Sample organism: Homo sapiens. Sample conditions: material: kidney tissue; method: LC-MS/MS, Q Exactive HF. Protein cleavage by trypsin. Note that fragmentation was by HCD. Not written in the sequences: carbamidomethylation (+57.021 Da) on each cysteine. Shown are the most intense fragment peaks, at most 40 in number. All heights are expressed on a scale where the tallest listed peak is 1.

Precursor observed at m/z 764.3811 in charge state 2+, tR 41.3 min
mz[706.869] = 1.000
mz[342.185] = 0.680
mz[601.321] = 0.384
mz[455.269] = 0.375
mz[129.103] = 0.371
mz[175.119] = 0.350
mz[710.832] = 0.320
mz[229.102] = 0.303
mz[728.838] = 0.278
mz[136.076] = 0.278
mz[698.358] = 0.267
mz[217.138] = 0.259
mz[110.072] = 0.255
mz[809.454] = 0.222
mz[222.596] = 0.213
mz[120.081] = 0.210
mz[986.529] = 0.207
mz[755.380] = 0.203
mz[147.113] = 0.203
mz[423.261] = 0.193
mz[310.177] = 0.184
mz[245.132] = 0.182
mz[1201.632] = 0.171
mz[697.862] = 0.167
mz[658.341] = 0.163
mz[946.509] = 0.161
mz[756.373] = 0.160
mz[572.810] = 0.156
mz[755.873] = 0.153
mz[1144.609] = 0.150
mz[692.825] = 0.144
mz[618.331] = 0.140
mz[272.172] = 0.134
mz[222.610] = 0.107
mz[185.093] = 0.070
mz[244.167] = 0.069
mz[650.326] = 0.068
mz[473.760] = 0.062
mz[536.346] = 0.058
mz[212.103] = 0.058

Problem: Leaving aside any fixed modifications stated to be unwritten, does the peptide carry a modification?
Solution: Modifications to report: none.

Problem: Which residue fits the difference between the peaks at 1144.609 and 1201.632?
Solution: Spacing 57.023 -> glycine (G), residue mass 57.021.

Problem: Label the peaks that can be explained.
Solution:
y1 175.119
y7 809.454
y8 946.509
y8(2+) 473.760
y10 1144.609
y10(2+) 572.810
y11 1201.632
y11(2+) 601.321
y12(2+) 658.341
y13(2+) 706.869
y13-H2O(2+) 697.862
y13-NH3(2+) 698.358
a2 185.093
precursor-H2O(2+) 755.380
precursor-NH3(2+) 755.873
internal-PN 212.103
H immonium 110.072
F immonium 120.081
precursor-NH3(2+)+i 756.373

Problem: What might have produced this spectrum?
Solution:
1. DPNGPTHSSTLFVR | 0.99

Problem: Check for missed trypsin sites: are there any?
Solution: No missed sites.

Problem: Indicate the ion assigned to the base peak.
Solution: The m/z 706.869 peak is y13(2+), meaning the last 13 residues (PNGPTHSSTLFVR), charge 2+.

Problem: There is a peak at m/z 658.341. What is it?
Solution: m/z 658.341 is labelled y12(2+), which refers to the last 12 residues (NGPTHSSTLFVR), charge 2+.